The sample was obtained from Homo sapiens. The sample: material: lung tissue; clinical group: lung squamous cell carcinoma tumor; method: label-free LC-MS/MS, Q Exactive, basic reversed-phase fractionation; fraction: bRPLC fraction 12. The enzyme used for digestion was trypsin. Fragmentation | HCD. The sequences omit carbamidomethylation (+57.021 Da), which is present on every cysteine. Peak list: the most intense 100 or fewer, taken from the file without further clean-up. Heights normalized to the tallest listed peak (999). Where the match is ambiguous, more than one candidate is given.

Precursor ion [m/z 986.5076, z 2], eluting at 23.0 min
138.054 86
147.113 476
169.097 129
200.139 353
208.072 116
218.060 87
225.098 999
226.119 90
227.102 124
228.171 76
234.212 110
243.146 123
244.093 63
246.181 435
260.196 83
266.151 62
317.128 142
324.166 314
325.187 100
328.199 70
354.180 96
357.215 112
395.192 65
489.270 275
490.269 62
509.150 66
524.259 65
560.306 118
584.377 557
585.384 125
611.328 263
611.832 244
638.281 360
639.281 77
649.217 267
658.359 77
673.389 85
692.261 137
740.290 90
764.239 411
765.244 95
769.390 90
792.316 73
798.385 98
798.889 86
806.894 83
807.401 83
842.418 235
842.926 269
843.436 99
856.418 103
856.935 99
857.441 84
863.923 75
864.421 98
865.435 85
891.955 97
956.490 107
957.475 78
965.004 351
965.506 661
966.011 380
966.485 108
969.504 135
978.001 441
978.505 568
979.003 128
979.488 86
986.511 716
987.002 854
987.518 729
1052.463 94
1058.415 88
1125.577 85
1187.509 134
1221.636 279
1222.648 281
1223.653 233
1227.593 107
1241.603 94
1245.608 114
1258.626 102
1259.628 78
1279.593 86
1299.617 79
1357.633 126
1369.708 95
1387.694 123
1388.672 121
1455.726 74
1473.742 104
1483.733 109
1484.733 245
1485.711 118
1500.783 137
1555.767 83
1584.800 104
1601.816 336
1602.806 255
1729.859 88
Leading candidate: [+43.0058]-AKQTLENERGELANEVK
Conf.: almost certain, 99%
Modified residues: carbamylation on the N-terminus; Protein match: Myosin-9 (MYH9, P35579); Protein positions: 1218-1234; Taxon: Homo sapiens; Precursor neutral mass: 1971.001 Da
Peaks accounted for: 147.113 y1, 246.181 y2, 489.270 y4, 560.306 y5, 673.389 y6, 1258.626 y11, 1387.694 y12, 1500.783 y13, 1601.816 y14, 1729.859 y15, 865.435 y15²⁺, 243.146 b2, 957.475 b8, 1299.617 b11, 1483.733 b13, 863.923 b15²⁺, 228.171 y2-H2O, 357.215 y3-H2O, 842.418 y8-NH3, 1241.603 y11-NH3, 1584.800 y14-NH3, 856.418 y15-H2O²⁺, 856.935 y15-NH3²⁺, 226.119 b2-NH3, 354.180 b3-NH3, 978.001 prec-NH3²⁺, 986.511 prec²⁺, 490.269 y4 13C, 857.441 y15-NH3²⁺ 13C, 864.421 b15²⁺ 13C, 978.505 prec-NH3²⁺ 13C, 979.003 prec-NH3²⁺ 13C2, 1259.628 y11 13C